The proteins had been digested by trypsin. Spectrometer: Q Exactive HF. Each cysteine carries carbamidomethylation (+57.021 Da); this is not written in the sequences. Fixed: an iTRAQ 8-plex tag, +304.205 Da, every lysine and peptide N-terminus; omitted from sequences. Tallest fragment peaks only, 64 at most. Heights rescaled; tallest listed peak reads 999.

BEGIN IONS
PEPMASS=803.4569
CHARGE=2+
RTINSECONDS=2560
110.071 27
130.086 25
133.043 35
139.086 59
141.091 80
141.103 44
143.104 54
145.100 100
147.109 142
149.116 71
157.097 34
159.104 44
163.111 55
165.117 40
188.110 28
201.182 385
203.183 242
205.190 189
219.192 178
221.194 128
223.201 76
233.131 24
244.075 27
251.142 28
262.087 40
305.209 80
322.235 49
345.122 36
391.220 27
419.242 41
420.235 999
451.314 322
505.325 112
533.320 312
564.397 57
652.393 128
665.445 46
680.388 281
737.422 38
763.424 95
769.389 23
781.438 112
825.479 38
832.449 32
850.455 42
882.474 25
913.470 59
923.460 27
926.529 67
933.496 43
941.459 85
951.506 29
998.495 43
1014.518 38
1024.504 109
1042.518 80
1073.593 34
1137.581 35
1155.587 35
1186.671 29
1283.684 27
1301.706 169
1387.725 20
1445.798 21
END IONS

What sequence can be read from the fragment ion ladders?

The precursor ion (m/z 803.4569, charge 2+) has a neutral mass of 1604.899 Da.

Stepping through the y ions from the C-terminus, beginning from water plus a proton (19.018):
y1 451.314: +432.296 = K(+304.21)
y2 564.397: +113.083 = L/I
y3 665.445: +101.048 = T
y4 825.479: +160.034 = C(+57.02)
y5 926.529: +101.050 = T
y6 1073.593: +147.064 = F
y7 1186.671: +113.078 = L/I
What is left from the last y ion to MH+: 419.24 = D with the terminal +304.21

With a proton (1.007) as the starting point, the b ladder from the N-terminus reads:
b1 420.235: +419.228 = D with the terminal +304.21
b2 533.320: +113.085 = L/I
b3 680.388: +147.068 = F
b4 781.438: +101.050 = T
b5 941.459: +160.021 = C(+57.02)
b6 1042.518: +101.059 = T
b7 1155.587: +113.069 = L/I
From: last b ion; to: whole peptide (MH+ - H2O); difference: 432.31 = K(+304.21)

Assigned peptide DLFTCTIK, theoretical mass 1604.906 Da. The ladders do not distinguish L from I.

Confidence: 0.99
Fragment assignments: 133.043 (immonium C(cam)) | 305.209 (whole tag) | 420.235 (b1+) | 451.314 (y1+) | 505.325 (a2+) | 533.320 (b2+) | 564.397 (y2+) | 652.393 (a3+) | 665.445 (y3+) | 680.388 (b3+) | 763.424 (b4-H2O+) | 781.438 (b4+) | 825.479 (y4+) | 913.470 (a5+) | 923.460 (b5-H2O+) | 926.529 (y5+) | 941.459 (b5+) | 1014.518 (a6+) | 1024.504 (b6-H2O+) | 1042.518 (b6+) | 1073.593 (y6+) | 1137.581 (b7-H2O+) | 1155.587 (b7+) | 1186.671 (y7+)